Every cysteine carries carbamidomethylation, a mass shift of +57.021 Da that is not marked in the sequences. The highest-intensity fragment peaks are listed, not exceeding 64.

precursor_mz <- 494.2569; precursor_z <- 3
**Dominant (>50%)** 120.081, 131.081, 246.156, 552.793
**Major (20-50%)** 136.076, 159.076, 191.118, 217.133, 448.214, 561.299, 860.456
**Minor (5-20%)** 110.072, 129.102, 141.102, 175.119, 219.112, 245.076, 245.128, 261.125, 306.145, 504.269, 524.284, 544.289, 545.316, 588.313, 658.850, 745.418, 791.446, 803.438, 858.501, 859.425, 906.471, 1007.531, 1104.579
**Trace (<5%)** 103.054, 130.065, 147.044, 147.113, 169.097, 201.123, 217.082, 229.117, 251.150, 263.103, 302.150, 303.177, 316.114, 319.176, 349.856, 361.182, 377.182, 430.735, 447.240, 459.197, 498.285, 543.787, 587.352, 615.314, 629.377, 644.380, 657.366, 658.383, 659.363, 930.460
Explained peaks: y_1 = 175.119, y_2 = 246.156, y_3 = 361.182, y_4 = 448.214, y_5 = 561.299, y_6 = 803.438, y_7 = 860.456, y_7^2 = 430.735, y_8 = 1007.531, y_8^2 = 504.269, y_9 = 1104.579, y_9^2 = 552.793, y_10^2 = 588.313, b_2 = 159.076, b_3 = 306.145, b_4 = 377.182, y_9-H2O^2 = 543.787, a_2 = 131.081, int. AP-CO = 141.102, int. AP = 169.097, int. AF-CO = 191.118, int. IS = 201.123, int. PF-CO = 217.133, int. AF = 219.112, int. PF = 245.128, int. PFG = 302.150, int. PFGK[+114.0429] = 544.289, imm F = 120.081
Interpretation: SAFAPFGK[+114.0429]ISDAR
Reliability: 99%
Mods: a diglycine remnant of ubiquitin on K8
Theoretical neutral mass: 1479.7470 Da
Precursor error: +1.2 ppm
Bonds covered: 11 of 12
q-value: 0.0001
Taxon: Mus musculus

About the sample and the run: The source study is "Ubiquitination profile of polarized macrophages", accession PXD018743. The sample under study is from Mus musculus. The peptides result from digestion with trypsin. Which instrument and fragmentation? Q Exactive and HCD.